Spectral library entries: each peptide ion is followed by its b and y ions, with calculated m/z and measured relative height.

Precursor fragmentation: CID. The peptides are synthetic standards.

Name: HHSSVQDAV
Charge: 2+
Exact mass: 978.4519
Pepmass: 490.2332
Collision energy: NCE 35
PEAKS
m/z 432.209 (100) y4
m/z 396.175 (38) b7^2
m/z 676.316 (10) b6
m/z 791.343 (6) b7
m/z 548.258 (5) b5
m/z 862.380 (4) b8
m/z 189.123 (3) y2
m/z 304.150 (3) y3
m/z 338.662 (3) b6^2
m/z 275.125 (2) b2
m/z 531.277 (1) y5
END

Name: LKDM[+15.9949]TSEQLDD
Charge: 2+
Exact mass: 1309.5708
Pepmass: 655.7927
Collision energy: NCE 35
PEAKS
m/z 589.274 (100) b10^2
m/z 1062.514 (35) b9
m/z 949.430 (25) b8
m/z 821.371 (24) b7
m/z 249.072 (15) y2
m/z 490.214 (12) y4
m/z 531.760 (10) b9^2
m/z 1069.399 (10) y9
m/z 504.249 (9) b4
m/z 692.328 (9) b6
m/z 362.156 (8) y3
m/z 605.296 (8) b5
m/z 475.218 (6) b8^2
m/z 599.251 (6) y10^2
m/z 619.257 (6) y5
m/z 706.289 (6) y6
m/z 242.186 (5) b2
m/z 357.213 (5) b3
m/z 807.337 (4) y7
m/z 954.372 (3) y8
m/z 411.189 (2) b7^2
m/z 1197.494 (1) y10
END

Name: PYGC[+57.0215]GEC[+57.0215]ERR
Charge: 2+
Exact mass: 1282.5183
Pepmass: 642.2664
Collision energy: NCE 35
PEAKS
m/z 620.293 (100) y4
m/z 953.313 (71) b8
m/z 512.208 (59) y8^2
m/z 331.220 (56) y2
m/z 1109.414 (35) b9
m/z 593.740 (30) y9^2
m/z 664.240 (30) b6
m/z 478.175 (21) b4
m/z 483.698 (20) y7^2
m/z 555.211 (17) b9^2
m/z 806.357 (12) y6
m/z 261.123 (11) b2
m/z 1023.409 (9) y8
m/z 403.682 (7) y6^2
m/z 749.336 (7) y5
m/z 318.145 (5) b3
m/z 535.197 (5) b5
m/z 824.270 (5) b7
m/z 1186.473 (2) y9
m/z 375.172 (1) y5^2
END

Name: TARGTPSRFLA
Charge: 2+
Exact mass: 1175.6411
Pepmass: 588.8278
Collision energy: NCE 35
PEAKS
m/z 544.304 (100) b10^2
m/z 414.228 (49) b8^2
m/z 690.393 (46) y6
m/z 848.462 (44) y8
m/z 487.262 (31) b5
m/z 329.193 (13) b3
m/z 538.304 (13) y10^2
m/z 502.785 (10) y9^2
m/z 791.441 (8) y7
m/z 396.224 (5) y7^2
m/z 506.309 (5) y4
m/z 671.347 (5) b7
m/z 386.215 (3) b4
END

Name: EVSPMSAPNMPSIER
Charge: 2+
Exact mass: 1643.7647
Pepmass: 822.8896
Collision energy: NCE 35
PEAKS
m/z 943.467 (100) y8
m/z 665.318 (74) y12^2
m/z 708.834 (48) y13^2
m/z 601.330 (44) y5
m/z 702.313 (23) b7
m/z 1044.449 (21) b10
m/z 1014.504 (18) y9
m/z 1101.536 (15) y10
m/z 732.371 (7) y6
m/z 1329.629 (6) y12
m/z 304.162 (4) y2
m/z 631.276 (4) b6
m/z 316.150 (3) b3
m/z 544.244 (3) b5
m/z 799.365 (3) b8
m/z 1341.618 (3) b13
m/z 1470.660 (3) b14
m/z 417.246 (2) y3
m/z 758.368 (2) y14^2
m/z 846.414 (2) y7
m/z 913.408 (2) b9
m/z 1416.661 (2) y13
m/z 504.278 (1) y4
m/z 616.792 (1) y11^2
m/z 1228.534 (1) b12
m/z 1232.576 (1) y11
END

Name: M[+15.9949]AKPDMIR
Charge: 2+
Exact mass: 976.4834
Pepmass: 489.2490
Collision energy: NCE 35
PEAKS
m/z 631.323 (100) y5
m/z 419.243 (27) y3
m/z 559.254 (16) b5
m/z 380.213 (13) y6^2
m/z 219.080 (12) b2
m/z 316.165 (11) y5^2
m/z 759.418 (10) y6
m/z 175.119 (6) y1
m/z 803.379 (6) b7
m/z 347.175 (5) b3
m/z 444.228 (4) b4
m/z 690.295 (4) b6
m/z 830.455 (4) y7
m/z 402.193 (2) b7^2
m/z 415.731 (2) y7^2
m/z 534.270 (2) y4
END

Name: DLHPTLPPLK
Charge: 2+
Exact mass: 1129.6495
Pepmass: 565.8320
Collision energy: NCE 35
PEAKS
m/z 765.487 (100) y7
m/z 451.777 (43) y8^2
m/z 366.177 (37) b3
m/z 454.302 (14) y4
m/z 508.319 (13) y9^2
m/z 677.362 (9) b6
m/z 984.551 (5) b9
m/z 383.247 (4) y7^2
m/z 668.434 (3) y6
m/z 436.237 (2) b8^2
m/z 902.546 (2) y8
m/z 357.250 (1) y3
m/z 387.711 (1) b7^2
END

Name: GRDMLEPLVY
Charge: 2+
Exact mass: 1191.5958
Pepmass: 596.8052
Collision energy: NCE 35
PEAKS
m/z 506.268 (100) b9^2
m/z 702.324 (17) b6
m/z 491.286 (15) y4
m/z 1011.529 (9) b9
m/z 912.461 (7) b8
m/z 456.734 (4) b8^2
m/z 281.150 (3) y2
m/z 182.081 (2) y1
m/z 573.281 (2) b5
m/z 620.329 (1) y5
END

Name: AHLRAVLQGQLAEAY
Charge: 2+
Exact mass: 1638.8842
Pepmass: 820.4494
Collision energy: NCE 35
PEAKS
m/z 729.912 (100) b14^2
m/z 694.341 (70) y6
m/z 629.873 (16) b12^2
m/z 889.537 (16) b8
m/z 761.478 (13) b7
m/z 648.394 (12) b6
m/z 594.354 (10) b11^2
m/z 1074.617 (10) b10
m/z 1187.701 (10) b11
m/z 1258.738 (8) b12
m/z 537.812 (6) b10^2
m/z 751.362 (6) y7
m/z 879.421 (6) y8
m/z 992.505 (6) y9
m/z 716.401 (5) y13^2
m/z 453.198 (2) y4
m/z 478.288 (2) b4
m/z 566.282 (2) y5
m/z 784.931 (2) y14^2
m/z 946.558 (2) b9
m/z 1431.795 (2) y13
m/z 253.118 (1) y2
m/z 382.161 (1) y3
m/z 445.272 (1) b8^2
m/z 1318.711 (1) y12
END